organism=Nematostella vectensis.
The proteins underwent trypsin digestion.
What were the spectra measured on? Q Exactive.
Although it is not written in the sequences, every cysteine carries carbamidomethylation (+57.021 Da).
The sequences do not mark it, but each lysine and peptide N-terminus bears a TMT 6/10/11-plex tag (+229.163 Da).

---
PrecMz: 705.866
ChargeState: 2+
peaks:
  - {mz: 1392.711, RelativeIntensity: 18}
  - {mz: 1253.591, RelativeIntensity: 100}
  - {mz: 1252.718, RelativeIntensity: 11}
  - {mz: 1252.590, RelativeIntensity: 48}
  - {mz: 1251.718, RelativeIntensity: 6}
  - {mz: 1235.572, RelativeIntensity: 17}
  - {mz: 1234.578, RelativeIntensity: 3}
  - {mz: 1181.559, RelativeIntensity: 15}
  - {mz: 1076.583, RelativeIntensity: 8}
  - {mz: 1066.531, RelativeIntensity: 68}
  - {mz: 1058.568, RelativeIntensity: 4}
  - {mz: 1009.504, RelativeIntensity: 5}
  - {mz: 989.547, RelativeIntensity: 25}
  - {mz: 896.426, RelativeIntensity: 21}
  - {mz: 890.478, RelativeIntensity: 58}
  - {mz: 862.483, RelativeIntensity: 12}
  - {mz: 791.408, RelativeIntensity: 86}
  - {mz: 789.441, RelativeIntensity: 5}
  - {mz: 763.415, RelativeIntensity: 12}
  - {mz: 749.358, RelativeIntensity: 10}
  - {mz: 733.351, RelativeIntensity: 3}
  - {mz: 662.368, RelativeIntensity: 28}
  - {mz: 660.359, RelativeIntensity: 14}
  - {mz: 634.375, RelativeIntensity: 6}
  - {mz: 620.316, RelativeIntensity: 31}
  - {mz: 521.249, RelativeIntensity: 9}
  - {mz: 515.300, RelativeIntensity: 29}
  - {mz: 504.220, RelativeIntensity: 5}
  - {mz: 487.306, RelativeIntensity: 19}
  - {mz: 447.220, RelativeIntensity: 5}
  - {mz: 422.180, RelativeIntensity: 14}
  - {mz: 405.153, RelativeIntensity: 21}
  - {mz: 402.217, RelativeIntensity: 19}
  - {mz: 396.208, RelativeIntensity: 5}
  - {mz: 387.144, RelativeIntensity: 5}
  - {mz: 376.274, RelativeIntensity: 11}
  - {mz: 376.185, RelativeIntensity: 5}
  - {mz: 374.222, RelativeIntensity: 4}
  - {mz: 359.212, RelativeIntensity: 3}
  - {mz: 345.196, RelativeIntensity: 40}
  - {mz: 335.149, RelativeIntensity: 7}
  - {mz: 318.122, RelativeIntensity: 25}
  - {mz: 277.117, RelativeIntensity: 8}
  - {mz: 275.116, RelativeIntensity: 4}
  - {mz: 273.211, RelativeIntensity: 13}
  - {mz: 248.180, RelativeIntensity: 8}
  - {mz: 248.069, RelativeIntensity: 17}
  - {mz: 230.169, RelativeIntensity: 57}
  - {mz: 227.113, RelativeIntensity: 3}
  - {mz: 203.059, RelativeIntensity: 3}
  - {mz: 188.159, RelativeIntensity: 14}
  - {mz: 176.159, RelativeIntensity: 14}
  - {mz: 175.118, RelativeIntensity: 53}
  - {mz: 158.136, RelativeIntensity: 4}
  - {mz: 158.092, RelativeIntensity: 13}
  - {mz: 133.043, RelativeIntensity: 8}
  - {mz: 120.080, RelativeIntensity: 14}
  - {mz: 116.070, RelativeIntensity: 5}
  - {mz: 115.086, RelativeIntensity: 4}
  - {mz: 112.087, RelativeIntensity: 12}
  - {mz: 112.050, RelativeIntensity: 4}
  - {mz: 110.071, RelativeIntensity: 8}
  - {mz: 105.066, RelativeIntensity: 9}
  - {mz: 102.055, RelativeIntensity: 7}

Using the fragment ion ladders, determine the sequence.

Neutral precursor mass: 1409.717 Da, from m/z 705.866 at charge 2+.

y ladder from the C-terminus, baseline water + proton = 19.018:
y1 175.118: +156.100 = R
y2 335.149: +160.031 = C(+57.02)
y3 422.180: +87.031 = S
y4 521.249: +99.069 = V
y5 620.316: +99.067 = V
y6 749.358: +129.042 = E
y7 896.426: +147.068 = F
y8 1009.504: +113.078 = L/I
y9 1066.531: +57.027 = G
Going from the last y ion to the whole peptide (MH+): 344.19 = D with the terminal +229.16

From the N-terminus, the b series, with one proton (1.007) as its origin:
b1 345.196: +344.189 = D with the terminal +229.16
b2 402.217: +57.021 = G
b3 515.300: +113.083 = L/I
b4 662.368: +147.068 = F
b5 791.408: +129.040 = E
b6 890.478: +99.070 = V
b7 989.547: +99.069 = V
b8 1076.583: +87.036 = S
From the final b ion to the full peptide (MH+, water subtracted): 316.13 = a gap consistent with C(+57.02) + R

The peptide comes out as DGLFEVVSCR, calculated mass 1409.718 Da. The masses do not tell L from I, so that choice is not read from the ladders.

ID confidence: near certain
Assigned peaks:
| m/z | ion |
|---|---|
| 175.118 | y1 |
| 335.149 | y2 |
| 422.180 | y3 |
| 521.249 | y4 |
| 620.316 | y5 |
| 749.358 | y6 |
| 896.426 | y7 |
| 1009.504 | y8 |
| 1066.531 | y9 |
| 345.196 | b1 |
| 402.217 | b2 |
| 515.300 | b3 |
| 662.368 | b4 |
| 791.408 | b5 |
| 890.478 | b6 |
| 989.547 | b7 |
| 1076.583 | b8 |
| 158.092 | y1-NH3 |
| 318.122 | y2-NH3 |
| 405.153 | y3-NH3 |
| 504.220 | y4-NH3 |
| 1058.568 | b8-H2O |
| 374.222 | a2 |
| 487.306 | a3 |
| 634.375 | a4 |
| 763.415 | a5 |
| 862.483 | a6 |
| 248.069 | int SC |
| 277.117 | int FE |
| 376.185 | int FEV |
| 447.220 | int GLFE |
| 102.055 | imm(E) |
| 112.087 | imm(R-NH3) |
| 120.080 | imm(F) |
| 133.043 | imm(C(cam)) |
| 230.169 | tag ion |